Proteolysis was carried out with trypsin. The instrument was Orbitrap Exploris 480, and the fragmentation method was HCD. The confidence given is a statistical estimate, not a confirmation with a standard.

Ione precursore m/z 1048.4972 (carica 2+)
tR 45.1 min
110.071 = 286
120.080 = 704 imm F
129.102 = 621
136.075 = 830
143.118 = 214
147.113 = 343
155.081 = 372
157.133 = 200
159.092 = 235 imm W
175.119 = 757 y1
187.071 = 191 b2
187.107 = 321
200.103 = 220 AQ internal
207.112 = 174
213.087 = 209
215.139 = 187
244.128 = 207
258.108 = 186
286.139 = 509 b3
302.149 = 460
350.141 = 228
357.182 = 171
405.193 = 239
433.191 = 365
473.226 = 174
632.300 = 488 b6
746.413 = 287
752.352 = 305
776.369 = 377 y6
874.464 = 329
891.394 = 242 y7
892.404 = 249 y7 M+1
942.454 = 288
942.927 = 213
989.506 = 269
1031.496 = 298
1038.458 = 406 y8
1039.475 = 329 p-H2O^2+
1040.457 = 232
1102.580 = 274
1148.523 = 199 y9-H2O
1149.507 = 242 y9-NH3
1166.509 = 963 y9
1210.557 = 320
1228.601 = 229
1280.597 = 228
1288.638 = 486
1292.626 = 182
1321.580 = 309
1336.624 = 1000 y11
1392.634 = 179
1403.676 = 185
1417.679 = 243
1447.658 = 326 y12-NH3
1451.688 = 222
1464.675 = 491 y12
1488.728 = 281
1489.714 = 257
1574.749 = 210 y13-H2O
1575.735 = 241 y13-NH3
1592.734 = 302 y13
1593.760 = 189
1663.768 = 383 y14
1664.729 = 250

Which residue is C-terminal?
Arginine (R).

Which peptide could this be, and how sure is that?
* ADVFAQQGIQFDASQWER: high, 99%

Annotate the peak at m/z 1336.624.
The signal at m/z 1336.624 is annotated y11: the last 11 residues (GIQFDASQWER), charge 1+.

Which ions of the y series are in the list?
y1, y6, y7, y8, y9, y11, y12, y13 and y14.

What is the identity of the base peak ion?
m/z 1336.624 is labelled y11, which refers to the last 11 residues (GIQFDASQWER), charge 1+.